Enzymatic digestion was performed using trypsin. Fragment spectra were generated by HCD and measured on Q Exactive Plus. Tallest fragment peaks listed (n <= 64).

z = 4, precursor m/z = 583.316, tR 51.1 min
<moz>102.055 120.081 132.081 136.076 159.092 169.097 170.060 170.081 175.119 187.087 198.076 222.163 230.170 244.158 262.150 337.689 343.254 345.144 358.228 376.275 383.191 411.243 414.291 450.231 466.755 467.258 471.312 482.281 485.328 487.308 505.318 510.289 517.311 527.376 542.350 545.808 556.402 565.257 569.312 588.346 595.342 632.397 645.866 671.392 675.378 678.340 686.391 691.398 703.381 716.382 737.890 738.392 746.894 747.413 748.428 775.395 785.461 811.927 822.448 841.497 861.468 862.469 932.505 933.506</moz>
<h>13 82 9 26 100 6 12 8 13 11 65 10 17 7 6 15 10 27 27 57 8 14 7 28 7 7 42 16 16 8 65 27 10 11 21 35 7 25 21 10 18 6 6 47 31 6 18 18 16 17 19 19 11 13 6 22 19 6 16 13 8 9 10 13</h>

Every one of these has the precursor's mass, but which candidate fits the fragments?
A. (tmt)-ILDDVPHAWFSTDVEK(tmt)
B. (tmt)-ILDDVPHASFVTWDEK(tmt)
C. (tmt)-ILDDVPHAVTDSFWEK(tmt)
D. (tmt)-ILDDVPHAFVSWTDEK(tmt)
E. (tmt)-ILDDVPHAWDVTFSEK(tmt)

Which one? C, (tmt)-ILDDVPHAVTDSFWEK(tmt).

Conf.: high
Peak identities: 159.09 [immonium W] | 120.08 [immonium F] | 505.32 [y2] | 376.28 [y1] | 545.81 [b8²⁺] | 510.29 [b7²⁺] | 785.46 [b5] | 738.39 [b12-H2O²⁺ iso1] | 737.89 [b12-H2O²⁺] | 595.34 [b9²⁺] | 691.40 [y3] | 686.39 [b4] | 230.17 [whole tag] | 703.38 [b11²⁺] | 337.69 [y3-NH3²⁺] | 102.06 [immonium E] | 746.89 [b12²⁺] | 343.25 [b1] | 487.31 [y2-H2O] | 244.16 [y2-H2O²⁺] | 645.87 [b10²⁺]